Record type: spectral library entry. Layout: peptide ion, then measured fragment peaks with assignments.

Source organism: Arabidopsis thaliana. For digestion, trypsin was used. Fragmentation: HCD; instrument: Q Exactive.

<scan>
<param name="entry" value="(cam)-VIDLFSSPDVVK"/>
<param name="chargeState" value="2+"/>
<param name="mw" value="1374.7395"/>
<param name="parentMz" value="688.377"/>
<mz>120.081 129.102 130.086 136.075 147.113 169.170 197.165 201.123 211.143 213.088 225.159 229.119 229.155 242.186 246.182 270.180 284.161 300.119 304.128 312.156 312.191 340.186 345.249 371.191 376.187 383.230 385.171 385.209 387.151 399.188 411.223 463.223 468.210 486.219 498.296 532.241 550.248 557.330 585.290 644.360 731.395 766.403 878.460 991.545 1106.573 1219.659</mz>
<i>7 100 2 3 4 1 8 4 1 9 3 4 16 56 5 7 3 4 1 13 1 5 5 3 3 3 1 31 1 3 5 1 1 3 1 2 1 19 1 6 11 1 12 5 15 2</i>
<ion>"F immonium" "a1" "y1-17" "" "y1" "" "" "internal-ID-28" "" "internal-PD" "" "internal-ID" "y2-17" "a2" "y2" "b2" "" "internal-SPD" "" "internal-PDV" "" "" "y3" "" "internal-DLF" "" "" "b3" "internal-SSPD" "internal-SPDV" "internal-PDVV" "" "" "" "b4" "" "" "y5" "" "y6" "y7" "" "y8" "y9" "y10" "y11"</ion>
</scan>
Estimated probability: 0.85